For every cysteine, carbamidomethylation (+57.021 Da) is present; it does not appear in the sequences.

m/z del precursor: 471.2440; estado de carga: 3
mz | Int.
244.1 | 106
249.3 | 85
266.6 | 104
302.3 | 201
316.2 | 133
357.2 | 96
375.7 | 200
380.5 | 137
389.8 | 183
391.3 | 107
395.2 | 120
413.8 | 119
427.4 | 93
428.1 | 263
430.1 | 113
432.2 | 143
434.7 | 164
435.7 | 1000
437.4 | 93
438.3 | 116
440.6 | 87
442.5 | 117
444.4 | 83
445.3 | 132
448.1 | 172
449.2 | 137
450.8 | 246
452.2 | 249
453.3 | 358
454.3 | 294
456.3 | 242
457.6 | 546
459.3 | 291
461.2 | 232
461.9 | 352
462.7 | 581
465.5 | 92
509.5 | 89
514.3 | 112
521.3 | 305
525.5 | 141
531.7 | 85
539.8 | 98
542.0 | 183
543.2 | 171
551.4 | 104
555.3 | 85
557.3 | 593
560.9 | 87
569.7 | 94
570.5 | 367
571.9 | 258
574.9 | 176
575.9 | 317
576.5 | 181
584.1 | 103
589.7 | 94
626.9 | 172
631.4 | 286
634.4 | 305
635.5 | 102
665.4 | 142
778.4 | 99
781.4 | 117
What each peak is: y4 521.3; y5 634.4; y6 781.4; y6++ 391.3; y9++ 575.9; b5 631.4; b5++ 316.2; b6 778.4; b6++ 389.8; y2 or b2-H2O 244.1; p-H2O+++ 465.5; y5 isotope 635.5
Possible identities:
* CTNRVFIYNPK 98%
Modifications: only the fixed ones | Elemental formula: C63H98N18O17S | Monoisotopic mass: 1410.7078 Da | Precursor error: +1.7 ppm | Intensity explained: 17% | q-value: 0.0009 | Protein match: Kelch-like protein 41 (Klhl41, A2AUC9) | Position in protein: 461-471 | Neutral mass: 1410.710 Da

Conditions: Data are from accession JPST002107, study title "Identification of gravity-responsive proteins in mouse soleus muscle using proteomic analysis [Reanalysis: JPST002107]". Sample origin: Mus musculus. Conditions of this sample: strain: C57BL/6J; material: soleus muscle; treatment: hypergravity. Protease used: trypsin. Measurements were performed with LTQ Orbitrap Elite as the instrument. The fragment scans are low resolution (about ±0.5 m/z).